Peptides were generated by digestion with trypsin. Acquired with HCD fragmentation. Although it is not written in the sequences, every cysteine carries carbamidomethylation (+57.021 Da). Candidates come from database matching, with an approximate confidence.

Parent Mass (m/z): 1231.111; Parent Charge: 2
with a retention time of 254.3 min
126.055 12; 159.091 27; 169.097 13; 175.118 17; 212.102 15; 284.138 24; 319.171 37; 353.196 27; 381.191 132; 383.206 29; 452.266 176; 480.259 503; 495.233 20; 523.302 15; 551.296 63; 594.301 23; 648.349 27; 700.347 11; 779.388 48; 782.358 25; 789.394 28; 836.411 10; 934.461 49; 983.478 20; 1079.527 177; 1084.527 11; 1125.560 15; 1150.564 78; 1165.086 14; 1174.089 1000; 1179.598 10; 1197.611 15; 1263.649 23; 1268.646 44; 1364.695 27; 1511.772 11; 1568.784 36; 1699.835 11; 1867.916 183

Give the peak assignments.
{"y1 +R": 175.118, "y3 +GS": 319.171, "y7": 782.358, "y10 +PSL": 1079.527, "y11 +A": 1150.564, "y12 +L": 1263.649, "y13 +T": 1364.695, "y14 +F": 1511.772, "y15 +G": 1568.784, "y16 +M": 1699.835, "y18 +PA": 1867.916, "y18^2+": 934.461, "y21^2+ +PWV": 1125.560, "y22^2+ +P": 1174.089, "b2 +(carb)-AP": 212.102, "b4 +PW": 495.233, "b5 +V": 594.301, "y22-H2O^2+": 1165.086, "int PA": 169.097, "int PW": 284.138, "int PPW": 381.191, "int PWV": 383.206, "int PPWV": 480.259, "int PWVPA": 551.296, "int PPWVPA": 648.349, "Imm-W": 159.091}

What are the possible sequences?
(carb)-APPWVPAMGFTLAPSLGCFVGSR
How sure: high, 99%

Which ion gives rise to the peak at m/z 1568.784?
Ion y15 is the peak at m/z 1568.784: the last 15 residues (GFTLAPSLGCFVGSR), charge 1+.

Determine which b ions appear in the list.
b2, b4 and b5.

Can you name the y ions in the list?
y1, y3, y7, y10, y11, y12, y13, y14, y15, y16, y18, y21 and y22.

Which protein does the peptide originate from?
Translocator protein (TSPO, P30536), residues 2 to 24.